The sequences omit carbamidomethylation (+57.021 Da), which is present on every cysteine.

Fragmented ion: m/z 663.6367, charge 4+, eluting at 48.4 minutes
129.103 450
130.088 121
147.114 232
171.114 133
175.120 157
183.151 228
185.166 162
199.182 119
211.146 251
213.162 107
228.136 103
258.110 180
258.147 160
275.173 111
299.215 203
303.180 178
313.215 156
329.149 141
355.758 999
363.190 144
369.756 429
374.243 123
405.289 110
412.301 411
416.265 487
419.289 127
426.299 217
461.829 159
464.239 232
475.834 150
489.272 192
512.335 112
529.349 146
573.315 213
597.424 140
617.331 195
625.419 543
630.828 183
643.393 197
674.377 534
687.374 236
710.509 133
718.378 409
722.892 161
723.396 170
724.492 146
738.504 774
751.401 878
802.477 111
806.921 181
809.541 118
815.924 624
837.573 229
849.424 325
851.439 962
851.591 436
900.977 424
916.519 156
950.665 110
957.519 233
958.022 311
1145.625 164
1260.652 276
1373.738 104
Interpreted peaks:
y1: 147.114
y3: 363.190
y4: 464.239
y6: 674.377
y7: 802.477
y8: 916.519
y10: 1145.625
y10 2+: 573.315
y11: 1260.652
y11 2+: 630.828
y12: 1373.738
y12 2+: 687.374
y13 2+: 722.892
y14 2+: 751.401
y15 2+: 815.924
y16 2+: 851.439
y17 2+: 900.977
y18 2+: 957.519
b4: 512.335
b5: 625.419
b5 2+: 313.215
b6: 738.504
b6 2+: 369.756
b7: 851.591
b7 2+: 426.299
b8: 950.665
b8 2+: 475.834
y1-H2O: 129.103
y1-NH3: 130.088
y2-H2O: 258.147
y15-H2O 2+: 806.921
a5: 597.424
a6: 710.509
internal VA: 171.114
internal PI-CO: 183.151
internal IV-CO: 185.166
internal PI: 211.146
internal IV: 213.162
internal LN: 228.136
internal AEG: 258.110
internal AEGA: 329.149
y13 2+ M+1: 723.396
y18 2+ M+1: 958.022
Best candidate: KRLNIIIVAEGAIDTQNKPITSEK
How sure: secure
Modifications: none
Theoretical neutral mass: 2650.5018 Da
Precursor error: +6.0 ppm
Matched intensity: 70%
Backbone bonds with an ion: 17 of 23
Protein: ATP-dependent 6-phosphofructokinase, platelet type (PFKP, Q01813)
Location: 264-287
Observed mass: 2650.518 Da
Order not shown by the fragments: K1-N4, T15-Q16, P19-I20, S22-E23

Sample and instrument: The biological source of the sample is Homo sapiens. Proteins were proteolysed with trypsin. Acquired with HCD fragmentation.